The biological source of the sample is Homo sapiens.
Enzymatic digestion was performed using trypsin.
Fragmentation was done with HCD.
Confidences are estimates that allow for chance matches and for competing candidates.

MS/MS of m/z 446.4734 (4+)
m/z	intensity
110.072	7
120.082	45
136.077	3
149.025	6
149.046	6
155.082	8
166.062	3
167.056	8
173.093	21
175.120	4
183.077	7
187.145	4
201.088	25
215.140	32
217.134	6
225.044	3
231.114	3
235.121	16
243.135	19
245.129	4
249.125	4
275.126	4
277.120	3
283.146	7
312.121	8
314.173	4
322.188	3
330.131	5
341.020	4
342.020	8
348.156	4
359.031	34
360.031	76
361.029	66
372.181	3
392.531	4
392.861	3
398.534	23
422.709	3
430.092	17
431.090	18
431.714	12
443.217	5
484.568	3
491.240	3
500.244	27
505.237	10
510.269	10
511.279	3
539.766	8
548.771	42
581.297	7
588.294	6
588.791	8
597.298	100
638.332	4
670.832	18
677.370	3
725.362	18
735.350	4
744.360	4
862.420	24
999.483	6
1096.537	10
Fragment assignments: y1 +R 175.120, y2 +F 322.188, y4 +ST 510.269, y5 +Q 638.332, y6 +S 725.362, y7 +H 862.420, y7++ 431.714, y8 +H 999.483, y8++ 500.244, y9 +P 1096.537, y9++ 548.771, y10++ +P 597.298, y10+++ 398.534, y11++ +F 670.832, y12++ +E 735.350, b2 +LE 243.135, b3 +A 314.173, b4 +E 443.217, y7-H2O++ 422.709, y8-H2O++ 491.240, y9-H2O++ 539.766, y10-H2O++ 588.294, a2 215.140, int. EA-CO 173.093, int. EA-H2O 183.077, int. EA 201.088, int. FP-CO 217.134, int. TF-H2O 231.114, int. PH 235.121, int. FP 245.129, int. TF 249.125, int. HH 275.126, int. EF 277.120, int. EAE-H2O 312.121, int. EAE 330.131, int. AEF 348.156, int. PHH 372.181, imm. H 110.072, imm. F 120.082, y10-H2O++ 13C 588.791
Proposed peptides:
#1 LEAEFPPHHSQSTFR - near certain, 99%
Chemical formula: C80H115N23O24 | Theoretical neutral mass: 1781.8485 Da | Intensity explained: 64% | Backbone bonds with an ion: 12 of 14 | Protein match: Activated CDC42 kinase 1 (TNK2, Q07912) | Residues: 85-99 | Observed mass: 1781.864 Da | Order taken from the database: L1-E2, S12-T13